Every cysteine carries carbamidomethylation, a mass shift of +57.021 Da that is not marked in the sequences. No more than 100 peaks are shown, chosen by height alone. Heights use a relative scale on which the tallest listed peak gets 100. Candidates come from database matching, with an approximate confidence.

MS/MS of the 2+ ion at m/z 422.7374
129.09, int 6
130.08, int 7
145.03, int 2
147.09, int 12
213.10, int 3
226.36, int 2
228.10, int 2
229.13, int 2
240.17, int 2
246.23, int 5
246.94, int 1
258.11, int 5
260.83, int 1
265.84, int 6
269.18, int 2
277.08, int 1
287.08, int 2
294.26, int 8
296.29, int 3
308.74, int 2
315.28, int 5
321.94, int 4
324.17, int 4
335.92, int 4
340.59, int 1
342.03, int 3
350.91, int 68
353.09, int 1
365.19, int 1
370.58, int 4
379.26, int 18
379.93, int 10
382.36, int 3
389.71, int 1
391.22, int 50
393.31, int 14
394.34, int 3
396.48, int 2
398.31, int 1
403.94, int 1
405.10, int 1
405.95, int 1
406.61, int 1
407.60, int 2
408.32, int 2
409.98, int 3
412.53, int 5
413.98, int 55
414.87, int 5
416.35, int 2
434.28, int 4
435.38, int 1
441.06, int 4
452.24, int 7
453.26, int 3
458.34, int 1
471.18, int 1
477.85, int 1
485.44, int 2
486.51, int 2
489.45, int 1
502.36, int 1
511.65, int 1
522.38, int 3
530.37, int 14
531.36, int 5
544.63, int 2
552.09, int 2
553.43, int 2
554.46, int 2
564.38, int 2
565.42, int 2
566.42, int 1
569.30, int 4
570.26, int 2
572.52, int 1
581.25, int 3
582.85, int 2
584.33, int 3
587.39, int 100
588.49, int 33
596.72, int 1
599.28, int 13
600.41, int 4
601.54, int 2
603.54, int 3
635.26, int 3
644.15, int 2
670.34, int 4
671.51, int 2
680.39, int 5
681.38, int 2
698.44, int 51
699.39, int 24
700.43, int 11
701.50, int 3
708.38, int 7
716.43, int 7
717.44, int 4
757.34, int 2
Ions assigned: 147.09: y1, 246.23: y2, 393.31: y3, 530.37: y4, 587.39: y5, 700.43: y6, 350.91: y6^2+, 379.26: y7^2+, 258.11: b3, 315.28: b4, 452.24: b5, 599.28: b6, 698.44: b7, 434.28: b5-H2O, 581.25: b6-H2O, 680.39: b7-H2O, 413.98: precursor-H2O^2+, 394.34: y3 isotope, 435.38: b5-H2O isotope, 531.36: y4 isotope, 588.49: y5 isotope, 600.41: b6 isotope, 681.38: b7-H2O isotope, 699.39: b7 isotope, 701.50: y6 isotope
Best candidate: SGIGHFVK
Assignment confidence: 0.99
Mods: none; Chemical formula: C39H61N11O10; Calculated mass: 843.4603 Da; Explained intensity: 65%; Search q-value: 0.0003; Precursor neutral mass: 843.460 Da; Residues whose order the peaks leave open: none

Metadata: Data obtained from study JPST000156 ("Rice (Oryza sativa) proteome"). Taxon: Oryza sativa. Conditions of this sample: material: undifferentiated cultured cells; extract: tryptic digest. Proteins were cut into peptides with trypsin. The instrument in this experiment was LTQ Orbitrap. Fragments were measured at unit resolution, so match them within 0.5 m/z.